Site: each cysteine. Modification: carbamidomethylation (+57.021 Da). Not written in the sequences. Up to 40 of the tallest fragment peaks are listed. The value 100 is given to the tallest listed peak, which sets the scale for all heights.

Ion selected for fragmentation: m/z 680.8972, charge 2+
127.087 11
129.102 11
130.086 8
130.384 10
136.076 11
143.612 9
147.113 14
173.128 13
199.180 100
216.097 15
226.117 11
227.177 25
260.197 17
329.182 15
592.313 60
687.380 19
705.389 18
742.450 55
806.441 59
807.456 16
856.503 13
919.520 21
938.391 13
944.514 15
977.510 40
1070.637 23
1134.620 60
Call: LITNLTLGQM[+15.9949]IK
Match confidence: near certain
Alternative assignments: n/a
Formula: C60H109N15O18S
Theoretical neutral mass: 1359.7796 Da
Precursor mass error: +0.2 ppm
Matched intensity: 70%
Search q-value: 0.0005
Protein match: FAST kinase domain-containing protein 4 (LOC113493386, A0A7E5VFX6)
Residues: 185-196
Protein's organism: Trichoplusia ni
Ion assignments: [(199.180, "a(2)"), (1134.620, "y(10)"), (592.313, "y(5)"), (806.441, "y(7)"), (742.450, "y(7)-CH4SO"), (227.177, "b(2)"), (919.520, "y(8)"), (705.389, "y(6)"), (260.197, "y(2)"), (216.097, "TN internal"), (329.182, "ITN internal"), (147.113, "y(1)"), (129.102, "y(1)-H2O"), (130.086, "y(1)-NH3")]

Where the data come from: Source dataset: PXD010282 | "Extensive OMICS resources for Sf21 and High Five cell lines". Organisms in this study: Spodoptera frugiperda and Trichoplusia ni. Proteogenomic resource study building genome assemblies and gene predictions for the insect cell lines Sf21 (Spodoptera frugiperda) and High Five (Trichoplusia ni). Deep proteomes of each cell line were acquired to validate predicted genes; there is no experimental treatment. Conditions of this sample: strain: High Five; material: cells; extract: tryptic peptides, high pH reversed-phase prefractionated; method: MaxQuant Andromeda peak list, HCD FTMS. Proteolytic enzyme: trypsin. Note that fragments of known charge are reported as if singly charged.